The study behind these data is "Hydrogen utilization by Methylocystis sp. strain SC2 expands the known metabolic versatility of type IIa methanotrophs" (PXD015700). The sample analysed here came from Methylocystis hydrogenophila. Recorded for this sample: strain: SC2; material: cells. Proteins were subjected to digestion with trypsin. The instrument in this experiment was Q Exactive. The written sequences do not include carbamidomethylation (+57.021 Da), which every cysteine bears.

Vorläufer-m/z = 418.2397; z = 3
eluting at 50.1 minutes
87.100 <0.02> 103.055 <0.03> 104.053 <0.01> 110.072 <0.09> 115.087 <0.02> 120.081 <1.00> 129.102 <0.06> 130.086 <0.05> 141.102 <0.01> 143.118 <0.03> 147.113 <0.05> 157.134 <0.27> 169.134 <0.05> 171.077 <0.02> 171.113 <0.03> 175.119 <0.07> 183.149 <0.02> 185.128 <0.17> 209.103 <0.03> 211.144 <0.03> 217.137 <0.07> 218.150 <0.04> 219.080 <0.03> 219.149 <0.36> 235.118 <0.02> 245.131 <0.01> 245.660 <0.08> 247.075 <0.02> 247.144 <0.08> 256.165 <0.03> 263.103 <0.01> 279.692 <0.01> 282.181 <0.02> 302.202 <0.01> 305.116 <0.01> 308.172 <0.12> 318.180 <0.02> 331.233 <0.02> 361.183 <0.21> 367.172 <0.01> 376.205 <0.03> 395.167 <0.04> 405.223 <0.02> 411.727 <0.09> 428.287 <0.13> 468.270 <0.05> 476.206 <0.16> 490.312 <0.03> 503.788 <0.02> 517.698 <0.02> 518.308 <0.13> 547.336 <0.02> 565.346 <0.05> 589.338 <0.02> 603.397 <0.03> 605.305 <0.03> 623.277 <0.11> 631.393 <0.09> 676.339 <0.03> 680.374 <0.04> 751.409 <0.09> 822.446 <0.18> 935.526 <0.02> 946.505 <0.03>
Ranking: {"FVALAADHPLAK": 0.99}
Precursor error: -0.2 ppm
Bonds covered: 10 of 11
Peak labels: y1 (147.113), y2 (218.150), y3 (331.233), y4 (428.287), y5 (565.346), y6 (680.374), y7 (751.409), y7^2 (376.205), y8 (822.446), y8^2 (411.727), y9 (935.526), y9^2 (468.270), y10^2 (503.788), b2 (247.144), b3 (318.180), y1-H2O (129.102), y1-NH3 (130.086), a2 (219.149), internal AL-CO (157.134), internal PL-CO (183.149), internal AL (185.128), internal PL (211.144), internal HP (235.118), internal ALA (256.165), internal PLA (282.181), internal AADH (395.167), immonium H (110.072), immonium F (120.081)
Looks chimeric with: VAHPLLFDGER (3+), giving b2 (171.113), y1 (175.119), b3 (308.172), y3 (361.183), b4 (405.223), y4 (476.206), b5 (518.308), y5 (623.277), b6 (631.393), y8 (946.505)